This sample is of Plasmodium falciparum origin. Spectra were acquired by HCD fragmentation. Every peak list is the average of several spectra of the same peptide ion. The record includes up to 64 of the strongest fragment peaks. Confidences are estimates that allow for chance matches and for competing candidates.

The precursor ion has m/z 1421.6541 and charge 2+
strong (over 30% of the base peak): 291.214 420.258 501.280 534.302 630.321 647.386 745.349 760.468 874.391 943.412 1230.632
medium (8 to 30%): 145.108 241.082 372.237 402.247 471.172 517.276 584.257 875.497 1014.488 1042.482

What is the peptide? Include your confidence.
{"(itraq4)-VQEEDES(ph)VTEELPEEDIINEK(itraq4)": "85%", "(itraq4)-VQEEDESVT(ph)EELPEEDIINEK(itraq4)": "10%"}
Same sequence; the site is what is uncertain.

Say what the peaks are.
534.302 is y3; 745.349 is b5; 630.321 is b4; 291.214 is y1; 647.386 is y4; 501.280 is b3; 1230.632 is y9; 943.412 is b7-H3PO4; 760.468 is y5; 420.258 is y2; 874.391 is b6; 1042.482 is b8-H3PO4; 145.108 is tag ion; 471.172 is internal PEED; 372.237 is b2; 402.247 is y2-H2O; 875.497 is y6; 517.276 is y3-NH3; 584.257 is internal PEEDI

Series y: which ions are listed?
y1, y2, y3, y4, y5, y6 and y9.

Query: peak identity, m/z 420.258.
m/z 420.258 is identified as y2, representing the last 2 residues (EK), charge 1+.

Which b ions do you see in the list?
b2, b3, b4, b5 and b6.